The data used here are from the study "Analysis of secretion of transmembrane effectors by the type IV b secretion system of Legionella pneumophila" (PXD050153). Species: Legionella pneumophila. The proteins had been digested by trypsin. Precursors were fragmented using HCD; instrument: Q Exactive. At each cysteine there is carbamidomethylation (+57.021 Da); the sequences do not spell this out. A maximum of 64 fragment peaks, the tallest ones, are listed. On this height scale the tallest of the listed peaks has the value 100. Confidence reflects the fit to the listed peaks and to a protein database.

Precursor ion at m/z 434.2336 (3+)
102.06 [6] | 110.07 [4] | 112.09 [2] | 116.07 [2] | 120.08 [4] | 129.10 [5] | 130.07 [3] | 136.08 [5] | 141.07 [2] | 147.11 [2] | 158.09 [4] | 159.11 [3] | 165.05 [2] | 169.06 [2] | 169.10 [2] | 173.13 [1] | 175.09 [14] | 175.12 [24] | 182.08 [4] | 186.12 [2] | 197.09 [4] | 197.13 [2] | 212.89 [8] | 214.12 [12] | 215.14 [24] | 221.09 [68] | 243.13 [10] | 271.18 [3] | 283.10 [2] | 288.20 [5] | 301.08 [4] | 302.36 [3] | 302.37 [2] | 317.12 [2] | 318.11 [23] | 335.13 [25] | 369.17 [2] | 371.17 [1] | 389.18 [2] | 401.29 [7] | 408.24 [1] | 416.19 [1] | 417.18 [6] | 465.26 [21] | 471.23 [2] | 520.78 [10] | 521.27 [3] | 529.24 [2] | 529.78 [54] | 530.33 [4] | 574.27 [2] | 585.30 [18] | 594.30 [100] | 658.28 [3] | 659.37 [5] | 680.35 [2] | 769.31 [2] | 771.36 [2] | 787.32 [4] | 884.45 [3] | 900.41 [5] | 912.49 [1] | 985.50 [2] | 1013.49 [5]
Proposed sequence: IEENREEILR
Chance of being right: 99%
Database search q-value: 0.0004
Observed mass: 1299.679 Da
Order taken from the database: none
Peak assignments:
102.06 [6] E immonium | 110.07 [4] unknown | 112.09 [2] R-NH3 immonium | 116.07 [2] unknown | 120.08 [4] unknown | 129.10 [5] unknown | 130.07 [3] unknown | 136.08 [5] unknown | 141.07 [2] unknown | 147.11 [2] unknown | 158.09 [4] y1-NH3 | 159.11 [3] unknown | 165.05 [2] unknown | 169.06 [2] unknown | 169.10 [2] unknown | 173.13 [1] unknown | 175.09 [14] unknown | 175.12 [24] y1 | 182.08 [4] unknown | 186.12 [2] unknown | 197.09 [4] unknown | 197.13 [2] unknown | 212.89 [8] unknown | 214.12 [12] unknown | 215.14 [24] a2 | 221.09 [68] unknown | 243.13 [10] b2 | 271.18 [3] y2-NH3 | 283.10 [2] unknown | 288.20 [5] y2 | 301.08 [4] unknown | 302.36 [3] unknown | 302.37 [2] unknown | 317.12 [2] unknown | 318.11 [23] unknown | 335.13 [25] unknown | 369.17 [2] unknown | 371.17 [1] unknown | 389.18 [2] unknown | 401.29 [7] y3 | 408.24 [1] y6++ | 416.19 [1] unknown | 417.18 [6] unknown | 465.26 [21] y7++ | 471.23 [2] unknown | 520.78 [10] y8-H2O++ | 521.27 [3] y8-NH3++ | 529.24 [2] int EENR | 529.78 [54] y8++ | 530.33 [4] y4 | 574.27 [2] unknown | 585.30 [18] y9-H2O++ | 594.30 [100] y9++ | 658.28 [3] unknown | 659.37 [5] y5 | 680.35 [2] unknown | 769.31 [2] unknown | 771.36 [2] b6 | 787.32 [4] unknown | 884.45 [3] unknown | 900.41 [5] b7 | 912.49 [1] y7-NH3 | 985.50 [2] a8 | 1013.49 [5] b8